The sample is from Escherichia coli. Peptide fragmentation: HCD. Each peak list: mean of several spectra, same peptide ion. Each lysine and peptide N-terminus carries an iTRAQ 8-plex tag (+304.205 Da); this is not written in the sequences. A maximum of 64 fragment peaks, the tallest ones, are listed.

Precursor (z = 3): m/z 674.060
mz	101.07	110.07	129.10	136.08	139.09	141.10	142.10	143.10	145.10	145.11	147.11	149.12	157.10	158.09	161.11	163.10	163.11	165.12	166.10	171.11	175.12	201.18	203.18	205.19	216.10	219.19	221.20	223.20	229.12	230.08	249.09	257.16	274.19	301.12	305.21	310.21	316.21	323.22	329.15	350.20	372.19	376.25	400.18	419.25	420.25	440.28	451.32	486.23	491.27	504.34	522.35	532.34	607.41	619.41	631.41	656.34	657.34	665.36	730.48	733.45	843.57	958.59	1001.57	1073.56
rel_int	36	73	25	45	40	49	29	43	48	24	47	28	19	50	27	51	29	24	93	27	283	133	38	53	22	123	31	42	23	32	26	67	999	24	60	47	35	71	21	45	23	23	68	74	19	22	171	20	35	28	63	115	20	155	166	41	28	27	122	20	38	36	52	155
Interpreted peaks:
y(1): 451.32
y(2): 522.35
y(3): 619.41
y(3)^2: 310.21
y(4): 733.45
b(1): 419.25
b(2): 532.34
b(3): 631.41
b(4): 730.48
b(5): 843.57
b(6): 958.59
a(2): 504.34
imm Q: 101.07
tag ion: 305.21
Sequence: NLVVLDSQNNPAK (confident, 99%)
Modified residues: only the fixed ones
Elemental formula: C74[13C]14H150N24[15N]2O27
Calculated monoisotopic mass: 2019.1574 Da
Bond coverage: 10 of 12
Source protein: Ribose import binding protein RbsB (rbsB, P02925)
Residues: 58-70
Organism: Escherichia coli
Order not shown by the fragments: S7-N9